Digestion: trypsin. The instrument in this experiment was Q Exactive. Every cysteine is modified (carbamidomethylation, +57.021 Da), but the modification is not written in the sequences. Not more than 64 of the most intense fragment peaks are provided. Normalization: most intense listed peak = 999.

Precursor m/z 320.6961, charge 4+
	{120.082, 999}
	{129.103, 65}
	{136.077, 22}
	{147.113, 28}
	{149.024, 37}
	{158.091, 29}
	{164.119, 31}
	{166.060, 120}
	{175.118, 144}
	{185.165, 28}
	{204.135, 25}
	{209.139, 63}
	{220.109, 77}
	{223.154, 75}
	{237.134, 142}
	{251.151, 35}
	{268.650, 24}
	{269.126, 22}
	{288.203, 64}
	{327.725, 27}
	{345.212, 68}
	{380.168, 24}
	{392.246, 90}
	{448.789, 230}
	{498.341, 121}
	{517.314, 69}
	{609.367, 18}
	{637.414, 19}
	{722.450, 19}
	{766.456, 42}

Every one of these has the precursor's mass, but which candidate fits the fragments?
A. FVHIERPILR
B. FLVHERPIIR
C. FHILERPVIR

Choice A, FVHIERPILR. How many b and y ions match? 8 for A, 5 for B and 2 for C.

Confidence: 0.99
What each peak is: 120.082 immonium F, 158.091 y(1)-NH3, 175.118 y(1), 209.139 VH-CO internal, 223.154 HI-CO internal, 237.134 VH internal, 251.151 HI internal, 288.203 y(2), 327.725 y(5) 2+, 345.212 y(8) 3+, 392.246 y(6) 2+, 448.789 y(7) 2+, 498.341 y(4), 517.314 y(8) 2+, 637.414 y(5)-NH3, 766.456 y(6)-NH3